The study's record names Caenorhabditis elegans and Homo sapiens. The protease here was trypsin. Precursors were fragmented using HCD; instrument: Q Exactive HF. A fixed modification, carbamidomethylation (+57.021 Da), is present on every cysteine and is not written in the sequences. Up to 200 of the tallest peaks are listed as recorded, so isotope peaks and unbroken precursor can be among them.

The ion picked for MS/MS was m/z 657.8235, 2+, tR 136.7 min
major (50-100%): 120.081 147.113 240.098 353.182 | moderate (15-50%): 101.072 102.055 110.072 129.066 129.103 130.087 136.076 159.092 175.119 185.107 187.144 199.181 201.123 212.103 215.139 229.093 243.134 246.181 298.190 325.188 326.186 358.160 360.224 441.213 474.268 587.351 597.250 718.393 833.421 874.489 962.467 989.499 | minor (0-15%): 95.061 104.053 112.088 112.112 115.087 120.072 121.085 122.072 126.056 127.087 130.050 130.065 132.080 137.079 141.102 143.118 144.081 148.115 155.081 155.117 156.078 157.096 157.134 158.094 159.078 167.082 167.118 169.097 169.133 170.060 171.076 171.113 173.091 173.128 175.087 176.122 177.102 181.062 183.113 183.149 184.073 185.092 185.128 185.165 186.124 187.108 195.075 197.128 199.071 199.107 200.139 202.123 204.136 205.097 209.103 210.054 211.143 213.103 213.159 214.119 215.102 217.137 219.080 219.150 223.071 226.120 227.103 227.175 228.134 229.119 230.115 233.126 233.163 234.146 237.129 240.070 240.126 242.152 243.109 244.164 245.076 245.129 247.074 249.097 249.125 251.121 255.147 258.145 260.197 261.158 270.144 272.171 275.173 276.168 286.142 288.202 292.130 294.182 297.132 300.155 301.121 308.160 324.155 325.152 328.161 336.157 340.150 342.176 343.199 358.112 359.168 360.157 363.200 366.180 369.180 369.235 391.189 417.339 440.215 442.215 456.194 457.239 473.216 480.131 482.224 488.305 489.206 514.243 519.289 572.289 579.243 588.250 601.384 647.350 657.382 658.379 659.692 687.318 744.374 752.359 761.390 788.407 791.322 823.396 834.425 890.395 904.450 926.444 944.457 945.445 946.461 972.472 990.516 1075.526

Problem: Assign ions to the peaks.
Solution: {"147.113": "y1", "246.181": "y2", "360.224": "y3", "474.268": "y4", "587.351": "y5", "294.182": "y5^2", "718.393": "y6", "833.421": "y7", "962.467": "y8", "240.098": "b2", "353.182": "b3", "482.224": "b4", "597.250": "b5", "129.103": "y1-H2O", "130.087": "y1-NH3", "343.199": "y3-NH3", "457.239": "y4-NH3", "944.457": "y8-H2O", "945.445": "y8-NH3", "473.216": "y8-NH3^2", "223.071": "b2-NH3", "336.157": "b3-NH3", "579.243": "b5-H2O", "212.103": "a2", "325.188": "a3", "328.161": "internal NNV", "340.150": "internal LED-H2O", "342.176": "internal LNN", "358.160": "internal LED", "360.157": "internal DML", "489.206": "internal LEDM", "101.072": "imm. Q", "102.055": "imm. E", "104.053": "imm. M", "148.115": "y1+i", "834.425": "y7+i"}

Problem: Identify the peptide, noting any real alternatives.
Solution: (-17.03)-QQLEDMLNNVK, secure

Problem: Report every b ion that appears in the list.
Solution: b2, b3, b4 and b5.

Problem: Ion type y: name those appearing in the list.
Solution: y1, y2, y3, y4, y5, y6, y7 and y8.